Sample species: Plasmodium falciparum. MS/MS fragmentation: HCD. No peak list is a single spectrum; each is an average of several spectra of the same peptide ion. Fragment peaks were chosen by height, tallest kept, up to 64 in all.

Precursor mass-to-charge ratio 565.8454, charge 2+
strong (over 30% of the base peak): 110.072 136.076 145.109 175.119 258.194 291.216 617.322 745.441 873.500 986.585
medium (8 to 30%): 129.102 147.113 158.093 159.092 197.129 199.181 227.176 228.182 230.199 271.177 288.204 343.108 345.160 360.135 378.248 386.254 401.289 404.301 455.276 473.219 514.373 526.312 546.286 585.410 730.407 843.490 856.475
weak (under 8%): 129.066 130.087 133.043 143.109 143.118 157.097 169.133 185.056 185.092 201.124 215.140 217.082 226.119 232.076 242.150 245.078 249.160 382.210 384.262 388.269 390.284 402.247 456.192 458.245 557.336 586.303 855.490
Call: (+144.10)-LQC(+57.02)AILIR, near certain
Modified residues: an iTRAQ 4-plex tag on the N-terminus and carbamidomethylation on C3 | Molecular formula: C47[13C]3H91N14[15N]O12S | Monoisotopic mass: 1129.6763 Da | Intensity explained: 52% | Order not shown by the fragments: none
Fragment matches:
- 133.043: imm. C(cam)
- 145.109: tag ion
- 158.093: y1-NH3
- 175.119: y1
- 230.199: a1
- 258.194: b1
- 271.177: y2-NH3
- 288.204: y2
- 345.160: C(+57.02)AI internal
- 360.135: QC(+57.02)A internal
- 384.262: y3-NH3
- 386.254: b2
- 401.289: y3
- 458.245: C(+57.02)AIL internal
- 473.219: QC(+57.02)AI internal
- 514.373: y4
- 546.286: b3
- 557.336: parent-NH3++
- 585.410: y5
- 617.322: b4
- 730.407: b5
- 745.441: y6
- 843.490: b6
- 856.475: y7-NH3
- 873.500: y7